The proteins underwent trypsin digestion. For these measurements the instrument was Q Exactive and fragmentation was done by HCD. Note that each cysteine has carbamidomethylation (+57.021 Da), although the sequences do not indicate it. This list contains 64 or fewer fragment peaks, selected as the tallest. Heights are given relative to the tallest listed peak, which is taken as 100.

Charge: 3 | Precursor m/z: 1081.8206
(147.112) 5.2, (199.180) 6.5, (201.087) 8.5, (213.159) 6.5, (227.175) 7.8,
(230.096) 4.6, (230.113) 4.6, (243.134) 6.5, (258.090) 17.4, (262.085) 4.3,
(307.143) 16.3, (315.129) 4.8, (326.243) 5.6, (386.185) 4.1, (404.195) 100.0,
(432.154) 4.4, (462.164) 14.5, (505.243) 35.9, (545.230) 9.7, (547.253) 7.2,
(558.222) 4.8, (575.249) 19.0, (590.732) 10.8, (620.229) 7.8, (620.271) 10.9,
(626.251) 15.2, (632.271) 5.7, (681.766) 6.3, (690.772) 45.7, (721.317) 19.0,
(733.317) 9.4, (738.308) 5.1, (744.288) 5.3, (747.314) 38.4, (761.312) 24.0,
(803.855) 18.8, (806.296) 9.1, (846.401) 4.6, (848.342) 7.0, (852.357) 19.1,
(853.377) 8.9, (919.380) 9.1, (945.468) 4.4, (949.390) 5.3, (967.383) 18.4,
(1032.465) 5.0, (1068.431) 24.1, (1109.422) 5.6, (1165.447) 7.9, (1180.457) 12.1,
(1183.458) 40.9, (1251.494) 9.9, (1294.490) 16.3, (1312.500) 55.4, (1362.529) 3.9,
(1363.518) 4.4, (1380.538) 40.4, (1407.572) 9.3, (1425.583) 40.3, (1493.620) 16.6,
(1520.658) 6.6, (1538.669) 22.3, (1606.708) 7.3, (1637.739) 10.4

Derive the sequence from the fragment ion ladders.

Given a precursor m/z of 1081.8206 and a charge of 3+, the neutral mass equals 3242.440 Da.

Reading the y ions from the C-terminus, with water plus a proton (19.018) as the start:
y1 147.112: +128.094 = K
y2 307.143: +160.031 = C(+57.02)
y3 404.195: +97.052 = P
y4 505.243: +101.048 = T
y5 620.271: +115.028 = D
y6 721.317: +101.046 = T
y7 852.357: +131.040 = M
y8 967.383: +115.026 = D
y9 1068.431: +101.048 = T
y10 1183.458: +115.027 = D
y11 1312.500: +129.042 = E
y12 1425.583: +113.083 = L/I
y13 1538.669: +113.086 = L/I
y14 1637.739: +99.070 = V
MH+ minus the last y ion: 1605.71 = a stretch of undetermined residues

From the N-terminus, the b series, with one proton (1.007) as its origin:
b2 201.087: +200.080 = a gap that could be A + E
b3 315.129: +114.042 = N
b4 462.164: +147.035 = M(+15.99)
b5 575.249: +113.085 = L/I
b6 632.271: +57.022 = G
b7 761.312: +129.041 = E
b8 848.342: +87.030 = S
b9 949.390: +101.048 = T
b10 1109.422: +160.032 = C(+57.02)
b11 1180.457: +71.035 = A
b12 1251.494: +71.037 = A
b13 1380.538: +129.044 = E
b14 1493.620: +113.082 = L/I
b15 1606.708: +113.088 = L/I

These steps get as far as [200.080]NM[+15.9949]LGESTCAAELLVLLEDTDMTDTPCK, leaving the gaps open. Each L may be isoleucine.

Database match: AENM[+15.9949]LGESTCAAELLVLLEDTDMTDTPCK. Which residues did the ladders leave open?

AE accounts for the 200.080 gap (calc. 200.080).
The whole peptide comes to 3242.434 Da, against 3242.440 measured.

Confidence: firm
Peaks accounted for:
147.11: y1
307.14: y2
404.20: y3
505.24: y4
620.27: y5
721.32: y6
852.36: y7
967.38: y8
1068.43: y9
1183.46: y10
1312.50: y11
1425.58: y12
1538.67: y13
1637.74: y14
201.09: b2
315.13: b3
462.16: b4
575.25: b5
632.27: b6
761.31: b7
848.34: b8
949.39: b9
1109.42: b10
1180.46: b11
1251.49: b12
1380.54: b13
1493.62: b14
1606.71: b15
386.19: y3-H2O
1165.45: y10-H2O
1294.49: y11-H2O
1407.57: y12-H2O
1520.66: y13-H2O
558.22: b5-NH3
744.29: b7-NH3
1362.53: b13-H2O
1363.52: b13-NH3
547.25: a5
733.32: a7
199.18: int. LL-CO
213.16: int. LV
227.18: int. LL
230.10: int. PC-CO
243.13: int. EL
258.09: int. PC
262.09: int. NM[+15.9949]
326.24: int. LLV
432.15: int. CAAE